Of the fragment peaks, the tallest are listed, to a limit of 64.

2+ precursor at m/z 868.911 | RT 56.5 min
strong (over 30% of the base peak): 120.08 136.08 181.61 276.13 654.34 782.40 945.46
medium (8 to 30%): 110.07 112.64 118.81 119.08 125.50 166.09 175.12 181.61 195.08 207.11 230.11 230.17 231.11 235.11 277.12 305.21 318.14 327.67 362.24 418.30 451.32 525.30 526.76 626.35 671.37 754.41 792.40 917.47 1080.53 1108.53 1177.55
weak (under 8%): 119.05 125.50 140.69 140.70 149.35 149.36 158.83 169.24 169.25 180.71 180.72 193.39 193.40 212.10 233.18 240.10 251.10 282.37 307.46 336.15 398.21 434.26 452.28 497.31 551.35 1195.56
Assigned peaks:
| m/z | ion |
|---|---|
| 166.09 | y1 |
| 362.24 | b1 |
| 525.30 | b2 |
| 654.34 | b3 |
| 782.40 | b4 |
| 945.46 | b5 |
| 1108.53 | b6 |
| 1195.56 | b7 |
| 276.13 | y2-H2O |
| 277.12 | y2-NH3 |
| 1177.55 | b7-H2O |
| 497.31 | a2 |
| 626.35 | a3 |
| 754.41 | a4 |
| 917.47 | a5 |
| 1080.53 | a6 |
| 207.11 | SF-CO internal |
| 212.10 | TQ-H2O internal |
| 230.11 | TQ internal |
| 235.11 | SF internal |
| 251.10 | YS internal |
| 318.14 | SFT-H2O internal |
| 336.15 | SFT internal |
| 120.08 | immonium F |
| 136.08 | immonium Y |
| 305.21 | intact tag |
Leading candidate: (tmtpro)-GYEQYYSFTQF
ID confidence: 99%
Modified residues: a TMTpro tag on the N-terminus
Elemental formula: C77[13C]7H110N14[15N]2O24
Matched intensity: 60%
Cleavages seen: 8 of 10
Protein match: Oxysterol-binding protein-related protein 3 (OSBPL3, Q9H4L5)
Protein positions: 778-788
Termini: one end was not made by the enzyme
Residues whose order the peaks leave open: F8-Q10

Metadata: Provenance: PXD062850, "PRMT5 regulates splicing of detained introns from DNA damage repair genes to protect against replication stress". The material is from Homo sapiens. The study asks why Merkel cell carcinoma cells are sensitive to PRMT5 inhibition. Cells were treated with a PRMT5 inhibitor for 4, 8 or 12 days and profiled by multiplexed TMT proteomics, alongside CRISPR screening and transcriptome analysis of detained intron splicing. Urea lysis, reduction and alkylation, chloroform-methanol precipitation, LysC/trypsin digestion, TMT labelling, basic pH reversed-phase fractionation (96 concatenated to 24, 12 analysed), LC-MS/MS on Orbitrap Eclipse. Sample details: material: Merkel cell carcinoma cells. Digest: trypsin. The spectra come from Orbitrap Eclipse, and fragmentation was by HCD.